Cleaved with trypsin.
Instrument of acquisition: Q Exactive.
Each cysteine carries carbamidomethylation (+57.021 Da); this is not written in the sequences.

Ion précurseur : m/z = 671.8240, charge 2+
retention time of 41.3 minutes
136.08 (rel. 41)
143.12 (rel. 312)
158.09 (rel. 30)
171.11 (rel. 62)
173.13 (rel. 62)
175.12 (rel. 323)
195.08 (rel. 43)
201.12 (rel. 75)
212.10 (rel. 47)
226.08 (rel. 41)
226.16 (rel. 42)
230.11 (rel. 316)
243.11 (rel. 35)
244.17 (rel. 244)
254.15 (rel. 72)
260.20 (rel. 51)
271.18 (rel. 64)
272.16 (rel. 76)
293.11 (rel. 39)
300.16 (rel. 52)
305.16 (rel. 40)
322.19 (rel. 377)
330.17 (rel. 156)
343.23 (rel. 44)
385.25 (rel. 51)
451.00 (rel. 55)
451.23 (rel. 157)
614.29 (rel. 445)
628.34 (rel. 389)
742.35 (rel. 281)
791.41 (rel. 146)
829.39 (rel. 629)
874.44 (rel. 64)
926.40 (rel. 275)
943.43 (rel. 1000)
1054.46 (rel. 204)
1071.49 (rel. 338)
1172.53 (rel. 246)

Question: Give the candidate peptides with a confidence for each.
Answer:
- GLTQNSQYEFR 99%

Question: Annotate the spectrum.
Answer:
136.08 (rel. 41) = immonium Y
143.12 (rel. 312) = a2
158.09 (rel. 30) = y1-17
171.11 (rel. 62) = b2
173.13 (rel. 62) = ?
175.12 (rel. 323) = y1
195.08 (rel. 43) = ?
201.12 (rel. 75) = ?
212.10 (rel. 47) = internal TQ-18
226.08 (rel. 41) = ?
226.16 (rel. 42) = ?
230.11 (rel. 316) = internal TQ
243.11 (rel. 35) = internal QN
244.17 (rel. 244) = a3
254.15 (rel. 72) = b3-18
260.20 (rel. 51) = ?
271.18 (rel. 64) = ?
272.16 (rel. 76) = b3
293.11 (rel. 39) = internal YE
300.16 (rel. 52) = ?
305.16 (rel. 40) = y2-17
322.19 (rel. 377) = y2
330.17 (rel. 156) = ?
343.23 (rel. 44) = ?
385.25 (rel. 51) = ?
451.00 (rel. 55) = ?
451.23 (rel. 157) = y3
614.29 (rel. 445) = y4
628.34 (rel. 389) = ?
742.35 (rel. 281) = y5
791.41 (rel. 146) = ?
829.39 (rel. 629) = y6
874.44 (rel. 64) = ?
926.40 (rel. 275) = y7-17
943.43 (rel. 1000) = y7
1054.46 (rel. 204) = y8-17
1071.49 (rel. 338) = y8
1172.53 (rel. 246) = y9

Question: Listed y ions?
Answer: y1, y2, y3, y4, y5, y6, y7, y8 and y9.